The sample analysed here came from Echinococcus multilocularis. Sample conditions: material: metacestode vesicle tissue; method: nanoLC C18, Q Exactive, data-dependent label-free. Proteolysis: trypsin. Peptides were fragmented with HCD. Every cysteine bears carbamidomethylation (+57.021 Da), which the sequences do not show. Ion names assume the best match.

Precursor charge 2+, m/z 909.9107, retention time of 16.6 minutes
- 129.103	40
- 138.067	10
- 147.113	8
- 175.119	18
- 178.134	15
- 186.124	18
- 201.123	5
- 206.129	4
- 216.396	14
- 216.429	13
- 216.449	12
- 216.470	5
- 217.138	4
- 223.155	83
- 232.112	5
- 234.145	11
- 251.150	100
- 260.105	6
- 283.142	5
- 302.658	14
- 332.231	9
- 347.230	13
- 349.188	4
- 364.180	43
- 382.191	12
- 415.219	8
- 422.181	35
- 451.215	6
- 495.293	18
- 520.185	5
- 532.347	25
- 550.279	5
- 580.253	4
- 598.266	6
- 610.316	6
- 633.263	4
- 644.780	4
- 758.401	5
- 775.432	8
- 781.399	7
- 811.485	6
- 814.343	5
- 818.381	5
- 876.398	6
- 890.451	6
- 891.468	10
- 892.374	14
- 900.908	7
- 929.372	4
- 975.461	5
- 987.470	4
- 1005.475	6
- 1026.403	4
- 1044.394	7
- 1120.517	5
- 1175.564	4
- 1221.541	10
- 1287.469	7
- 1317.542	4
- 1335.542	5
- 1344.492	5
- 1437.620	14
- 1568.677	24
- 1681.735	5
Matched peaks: 147.113 y(1) +K | 234.145 y(2) +S | 347.230 y(3) +L | 532.347 y(5) +GK | 775.432 y(7) +QD | 890.451 y(8) +D | 1005.475 y(9) +D | 1120.517 y(10) +D | 1221.541 y(11) +T | 1437.620 y(13) +SE | 1568.677 y(14) +M | 1681.735 y(15) +L | 251.150 b(2) +HL | 382.191 b(3) +M | 598.266 b(5) +SE | 814.343 b(7) +TD | 929.372 b(8) +D | 1044.394 b(9) +D | 1287.469 b(11) +QD | 1344.492 b(12) +G | 129.103 y(1)-H2O | 758.401 y(7)-NH3 | 987.470 y(9)-H2O | 364.180 b(3)-H2O | 451.215 b(4)-H2O | 580.253 b(5)-H2O | 1026.403 b(9)-H2O | 223.155 a(2) | 900.908 parent-H2O(2+) | 186.124 int. GK | 201.123 int. LS
Call: HLMSETDDDQDGKLSK
Assignment confidence: 0.99
Molecular formula: C73H119N21O31S
Precursor mass error: -1.8 ppm
Matched intensity: 63%
Bonds covered: 13 of 15
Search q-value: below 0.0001
From protein: Reticulocalbin-3 (EmuJ_000245300, A0A087W263)
Protein positions: 245-260
Measured neutral mass: 1817.807 Da